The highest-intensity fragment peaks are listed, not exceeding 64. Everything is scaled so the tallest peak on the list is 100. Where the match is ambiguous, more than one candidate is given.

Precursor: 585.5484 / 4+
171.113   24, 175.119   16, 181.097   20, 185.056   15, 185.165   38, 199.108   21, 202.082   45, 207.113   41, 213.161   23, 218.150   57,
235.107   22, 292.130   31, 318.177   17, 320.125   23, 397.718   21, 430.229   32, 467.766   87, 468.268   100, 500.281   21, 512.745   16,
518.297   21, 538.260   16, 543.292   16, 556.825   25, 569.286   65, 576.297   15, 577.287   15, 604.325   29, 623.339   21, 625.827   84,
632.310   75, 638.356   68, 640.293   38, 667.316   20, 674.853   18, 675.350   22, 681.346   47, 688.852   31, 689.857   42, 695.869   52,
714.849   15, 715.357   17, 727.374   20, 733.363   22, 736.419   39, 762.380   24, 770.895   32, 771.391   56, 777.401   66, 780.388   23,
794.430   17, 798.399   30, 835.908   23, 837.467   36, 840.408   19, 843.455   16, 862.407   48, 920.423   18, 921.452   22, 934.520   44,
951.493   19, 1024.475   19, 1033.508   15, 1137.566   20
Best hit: GPGSSIGLEYQILDDARHPDAK (confidence 90%)
Modified residues: none
Backbone bonds with an ion: 9 of 21
Precursor neutral mass: 2338.164 Da
Residues the ladder does not order: G1-L8, A16-H18, P19-D20, A21-K22
Assigned peaks: 218.150 y2, 397.718 y7 2+, 430.229 y4, 512.745 y9 2+, 518.297 internal YQIL, 538.260 b7-H2O, 569.286 y10 2+, 625.827 y11 2+, 681.346 y12-NH3 2+, 689.857 y12 2+, 762.380 y13-H2O 2+, 771.391 y13 2+, 777.401 y7-NH3, 780.388 b9-H2O, 794.430 y7, 798.399 b9, 835.908 y14 2+, 1024.475 y9, 1137.566 y10

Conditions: The biological source of the sample is Maribacter sp. MAR_2009_72. The sample: strain: MAR_2009_72 (DSM 29384); material: cells; medium: HaHa_100V with 0.3 g/L casamino acids; treatment: galactose; dose: 2 g/L; time: harvest at OD600 0.25. Digestion protease: trypsin. Spectra were recorded on Q Exactive HF using HCD fragmentation.